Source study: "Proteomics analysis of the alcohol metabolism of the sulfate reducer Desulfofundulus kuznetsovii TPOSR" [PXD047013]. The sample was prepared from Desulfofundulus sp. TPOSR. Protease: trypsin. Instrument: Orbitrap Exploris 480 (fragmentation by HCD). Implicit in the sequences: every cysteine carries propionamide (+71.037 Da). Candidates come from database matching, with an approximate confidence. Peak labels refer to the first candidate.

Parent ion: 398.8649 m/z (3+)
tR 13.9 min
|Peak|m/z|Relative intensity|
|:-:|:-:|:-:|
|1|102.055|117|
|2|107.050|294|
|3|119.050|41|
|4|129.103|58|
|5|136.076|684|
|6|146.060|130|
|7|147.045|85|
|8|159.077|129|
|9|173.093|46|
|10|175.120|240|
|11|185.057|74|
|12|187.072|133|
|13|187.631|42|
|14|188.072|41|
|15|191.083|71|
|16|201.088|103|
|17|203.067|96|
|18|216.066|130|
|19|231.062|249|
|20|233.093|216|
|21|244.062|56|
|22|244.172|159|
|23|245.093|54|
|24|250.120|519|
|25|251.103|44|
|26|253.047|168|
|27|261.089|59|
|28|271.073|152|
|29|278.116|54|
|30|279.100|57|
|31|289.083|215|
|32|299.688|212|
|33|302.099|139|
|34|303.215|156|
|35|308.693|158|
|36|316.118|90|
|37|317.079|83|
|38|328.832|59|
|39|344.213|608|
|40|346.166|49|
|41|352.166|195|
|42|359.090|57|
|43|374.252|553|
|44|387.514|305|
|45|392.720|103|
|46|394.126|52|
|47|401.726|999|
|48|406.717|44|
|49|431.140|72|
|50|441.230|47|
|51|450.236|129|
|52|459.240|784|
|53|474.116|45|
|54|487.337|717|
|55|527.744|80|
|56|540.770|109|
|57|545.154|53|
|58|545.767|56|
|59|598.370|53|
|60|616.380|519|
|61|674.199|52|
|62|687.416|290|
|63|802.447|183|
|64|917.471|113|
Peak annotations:
Imm-E 102.055
Imm-Y 136.076
int. DA-28 159.077
int. AE-28 173.093
y1 175.120
int. DA 187.072
y3(2+) 187.631
int. AE 201.088
int. DD-28 203.067
int. DD 231.062
y4(2+) 244.172
a2 250.120
int. YD-28 251.103
b2-17 261.089
b2 278.116
int. YD 279.100
y5-18(2+) 299.688
int. DDA 302.099
y2 303.215
y5(2+) 308.693
int. DAE 316.118
y6(2+) 344.213
y3 374.252
y7-18(2+) 392.720
int. YDD 394.126
y7(2+) 401.726
int. DDAE 431.140
y8-18(2+) 450.236
y8(2+) 459.240
y4 487.337
y9(2+) 540.770
y5-18 598.370
y5 616.380
y6 687.416
y7 802.447
y8 917.471
Putative peptide: NYDDAELAKR
Confidence: very strong, 99%
PTMs: none
Chemical formula: C50H79N15O19
Calculated mass: 1193.5677 Da
Error: +4.4 ppm
Share of listed intensity explained: 75%
Order taken from the database: none